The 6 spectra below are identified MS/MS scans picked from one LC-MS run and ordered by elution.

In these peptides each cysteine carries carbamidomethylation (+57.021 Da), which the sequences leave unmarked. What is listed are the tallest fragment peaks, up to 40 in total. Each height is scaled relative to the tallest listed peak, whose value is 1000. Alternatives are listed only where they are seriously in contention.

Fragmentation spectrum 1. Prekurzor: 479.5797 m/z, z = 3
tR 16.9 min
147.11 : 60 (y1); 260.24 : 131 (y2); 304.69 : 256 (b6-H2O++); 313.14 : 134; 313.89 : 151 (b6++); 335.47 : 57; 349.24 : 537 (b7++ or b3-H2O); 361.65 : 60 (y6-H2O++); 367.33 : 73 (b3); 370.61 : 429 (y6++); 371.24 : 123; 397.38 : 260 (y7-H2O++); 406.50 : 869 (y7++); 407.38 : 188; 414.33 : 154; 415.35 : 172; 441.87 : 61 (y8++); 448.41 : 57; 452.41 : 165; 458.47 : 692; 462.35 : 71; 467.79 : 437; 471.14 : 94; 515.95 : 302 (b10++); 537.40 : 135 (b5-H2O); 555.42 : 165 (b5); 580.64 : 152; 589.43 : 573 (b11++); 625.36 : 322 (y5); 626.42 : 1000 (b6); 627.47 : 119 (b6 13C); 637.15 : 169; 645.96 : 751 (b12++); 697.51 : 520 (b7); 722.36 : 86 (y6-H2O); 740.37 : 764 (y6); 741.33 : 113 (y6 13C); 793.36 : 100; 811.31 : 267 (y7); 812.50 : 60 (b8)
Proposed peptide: RPITSAADM(ox)AM(ox)LK
Probability: 0.99

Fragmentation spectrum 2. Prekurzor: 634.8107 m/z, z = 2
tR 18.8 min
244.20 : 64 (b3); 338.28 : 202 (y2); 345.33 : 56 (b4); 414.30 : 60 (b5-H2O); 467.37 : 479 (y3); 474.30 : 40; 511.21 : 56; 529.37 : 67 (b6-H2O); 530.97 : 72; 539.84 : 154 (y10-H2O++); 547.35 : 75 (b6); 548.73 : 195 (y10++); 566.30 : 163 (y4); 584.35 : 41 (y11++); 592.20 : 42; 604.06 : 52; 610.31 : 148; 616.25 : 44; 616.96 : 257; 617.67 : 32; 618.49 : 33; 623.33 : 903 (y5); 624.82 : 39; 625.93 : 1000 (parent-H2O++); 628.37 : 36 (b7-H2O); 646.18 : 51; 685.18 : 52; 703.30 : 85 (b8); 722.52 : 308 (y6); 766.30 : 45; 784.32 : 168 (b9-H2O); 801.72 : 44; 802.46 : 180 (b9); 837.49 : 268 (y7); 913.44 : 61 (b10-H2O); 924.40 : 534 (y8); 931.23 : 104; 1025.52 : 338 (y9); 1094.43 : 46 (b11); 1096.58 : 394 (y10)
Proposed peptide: TAATSDVGVEYR
Probability: 0.99

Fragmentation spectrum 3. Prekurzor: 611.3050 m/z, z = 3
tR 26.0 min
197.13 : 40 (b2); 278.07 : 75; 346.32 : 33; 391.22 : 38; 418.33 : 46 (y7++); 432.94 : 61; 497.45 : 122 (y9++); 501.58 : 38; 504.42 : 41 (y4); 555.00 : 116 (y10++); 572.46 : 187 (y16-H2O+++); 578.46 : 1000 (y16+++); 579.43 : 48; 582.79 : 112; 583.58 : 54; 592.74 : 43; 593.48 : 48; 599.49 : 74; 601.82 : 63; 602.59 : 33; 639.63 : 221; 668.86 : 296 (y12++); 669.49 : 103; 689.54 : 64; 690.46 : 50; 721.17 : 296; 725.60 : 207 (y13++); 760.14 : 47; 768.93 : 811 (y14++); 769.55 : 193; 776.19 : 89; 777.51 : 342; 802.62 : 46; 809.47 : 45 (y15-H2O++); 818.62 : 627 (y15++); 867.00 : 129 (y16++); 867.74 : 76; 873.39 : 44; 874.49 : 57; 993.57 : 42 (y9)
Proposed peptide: VPVSILDDGTTDDSNKR
Probability: 0.99

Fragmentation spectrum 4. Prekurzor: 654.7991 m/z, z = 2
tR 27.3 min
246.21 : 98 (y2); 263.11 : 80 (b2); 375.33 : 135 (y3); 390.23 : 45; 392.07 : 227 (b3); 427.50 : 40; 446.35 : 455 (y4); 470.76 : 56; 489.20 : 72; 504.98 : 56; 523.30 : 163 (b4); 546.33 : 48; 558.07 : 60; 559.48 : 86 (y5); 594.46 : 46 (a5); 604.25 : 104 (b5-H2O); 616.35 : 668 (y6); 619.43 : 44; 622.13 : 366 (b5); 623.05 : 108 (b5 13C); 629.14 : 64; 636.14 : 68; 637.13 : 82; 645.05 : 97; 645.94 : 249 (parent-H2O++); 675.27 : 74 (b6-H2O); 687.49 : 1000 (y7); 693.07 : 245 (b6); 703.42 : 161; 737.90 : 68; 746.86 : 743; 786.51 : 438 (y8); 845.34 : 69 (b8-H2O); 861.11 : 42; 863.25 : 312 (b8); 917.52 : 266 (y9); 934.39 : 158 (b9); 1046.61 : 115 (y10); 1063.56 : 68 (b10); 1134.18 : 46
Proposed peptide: M(ox)DEMVAGLAEAR
Probability: 0.99

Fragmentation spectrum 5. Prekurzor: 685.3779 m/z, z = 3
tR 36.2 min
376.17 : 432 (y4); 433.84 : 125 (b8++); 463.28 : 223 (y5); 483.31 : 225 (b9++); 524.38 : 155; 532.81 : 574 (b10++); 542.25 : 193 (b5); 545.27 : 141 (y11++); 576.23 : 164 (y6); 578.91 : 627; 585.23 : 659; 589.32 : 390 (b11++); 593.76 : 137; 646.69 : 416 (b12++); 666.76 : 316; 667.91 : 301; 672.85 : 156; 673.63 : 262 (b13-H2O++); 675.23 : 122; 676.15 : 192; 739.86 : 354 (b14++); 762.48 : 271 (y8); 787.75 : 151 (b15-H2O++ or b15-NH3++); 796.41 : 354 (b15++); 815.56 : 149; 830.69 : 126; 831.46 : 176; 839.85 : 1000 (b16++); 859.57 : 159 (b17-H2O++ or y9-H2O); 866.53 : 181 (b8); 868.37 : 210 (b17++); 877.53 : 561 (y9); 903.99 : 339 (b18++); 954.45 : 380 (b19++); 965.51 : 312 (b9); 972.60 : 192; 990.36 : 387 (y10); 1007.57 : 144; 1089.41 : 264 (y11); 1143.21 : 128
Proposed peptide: LGEKNPNLVVLDADLSGATK
Probability: 0.99

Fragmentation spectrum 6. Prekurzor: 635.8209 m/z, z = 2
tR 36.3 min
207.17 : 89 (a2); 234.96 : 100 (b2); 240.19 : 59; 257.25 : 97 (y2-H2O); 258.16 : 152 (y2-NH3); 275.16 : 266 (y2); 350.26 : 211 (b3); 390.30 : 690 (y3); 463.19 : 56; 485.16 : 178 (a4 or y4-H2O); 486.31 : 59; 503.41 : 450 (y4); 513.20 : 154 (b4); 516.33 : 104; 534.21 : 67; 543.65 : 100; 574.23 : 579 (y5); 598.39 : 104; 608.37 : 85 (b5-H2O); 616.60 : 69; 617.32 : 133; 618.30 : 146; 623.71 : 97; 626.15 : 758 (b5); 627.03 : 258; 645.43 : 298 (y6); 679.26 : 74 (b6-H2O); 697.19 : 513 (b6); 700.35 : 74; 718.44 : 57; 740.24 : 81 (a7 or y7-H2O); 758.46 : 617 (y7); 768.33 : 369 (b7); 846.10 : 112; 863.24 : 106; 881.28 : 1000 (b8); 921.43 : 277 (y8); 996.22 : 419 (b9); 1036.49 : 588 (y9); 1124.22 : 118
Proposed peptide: YADYLAALDQK
Probability: 0.99

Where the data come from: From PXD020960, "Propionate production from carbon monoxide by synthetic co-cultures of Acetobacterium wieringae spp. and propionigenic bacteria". The study's record names Acetobacterium wieringae and Anaerotignum neopropionicum DSM 3847. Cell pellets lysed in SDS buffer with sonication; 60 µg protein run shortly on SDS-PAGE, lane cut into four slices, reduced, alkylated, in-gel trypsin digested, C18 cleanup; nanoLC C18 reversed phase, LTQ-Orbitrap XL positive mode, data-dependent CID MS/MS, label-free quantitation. The sample: strain: Acetobacterium wieringae strain JM + Anaerotignum neopropionicum DSM 3847; material: cell pellet; treatment: carbon monoxide with 20 mM acetate; medium: basal medium with 1 mM formate, 0.1 g/L yeast extract, 20 mM acetate, CO/N2/CO2 (50:30:20) headspace; time: day 15; extract: SDS lysate, in-gel trypsin digest; fraction: gel slice 3. The proteins had been digested by trypsin. The peptide ions were fragmented by CID. MS2 resolution: low (0.5 m/z tolerance).